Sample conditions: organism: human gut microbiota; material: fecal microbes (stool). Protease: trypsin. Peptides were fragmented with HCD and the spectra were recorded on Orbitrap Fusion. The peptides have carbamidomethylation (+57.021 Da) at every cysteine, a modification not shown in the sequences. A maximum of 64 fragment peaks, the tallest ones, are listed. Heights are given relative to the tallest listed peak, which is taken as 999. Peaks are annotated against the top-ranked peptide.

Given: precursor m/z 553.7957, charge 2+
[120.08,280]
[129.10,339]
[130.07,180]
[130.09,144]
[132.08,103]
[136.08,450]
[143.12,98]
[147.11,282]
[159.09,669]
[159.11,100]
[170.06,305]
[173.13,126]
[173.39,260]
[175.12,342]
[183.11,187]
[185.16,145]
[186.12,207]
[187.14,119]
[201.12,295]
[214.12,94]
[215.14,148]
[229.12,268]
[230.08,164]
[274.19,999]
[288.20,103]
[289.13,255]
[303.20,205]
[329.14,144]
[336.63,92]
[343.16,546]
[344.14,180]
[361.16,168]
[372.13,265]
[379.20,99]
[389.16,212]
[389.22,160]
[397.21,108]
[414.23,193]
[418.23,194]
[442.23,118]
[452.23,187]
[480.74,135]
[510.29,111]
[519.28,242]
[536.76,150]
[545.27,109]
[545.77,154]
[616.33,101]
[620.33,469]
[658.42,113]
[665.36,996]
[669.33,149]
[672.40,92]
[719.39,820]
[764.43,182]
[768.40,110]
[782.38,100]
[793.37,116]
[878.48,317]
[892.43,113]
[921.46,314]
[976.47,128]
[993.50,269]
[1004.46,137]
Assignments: 175.12 -> y1 +R, 274.19 -> y2 +V, 389.22 -> y3 +D, 665.36 -> y5 +LY, 764.43 -> y6 +V, 878.48 -> y7 +N, 993.50 -> y8 +D, 229.12 -> b2 +LD, 343.16 -> b3 +N, 442.23 -> b4 +V, 976.47 -> y8-NH3, 201.12 -> a2, 414.23 -> a4, 329.14 -> internal-DNV, 136.08 -> Imm-Y
Candidate sequences: {"LDNVLYDVR": 0.99}
Modified residues: none | Elemental formula: C49H79N13O16 | Theoretical neutral mass: 1105.5768 Da | Share of listed intensity explained: 36% | Bond coverage: 7 of 8 | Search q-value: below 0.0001 | Order not fixed by the main ion series: L5-Y6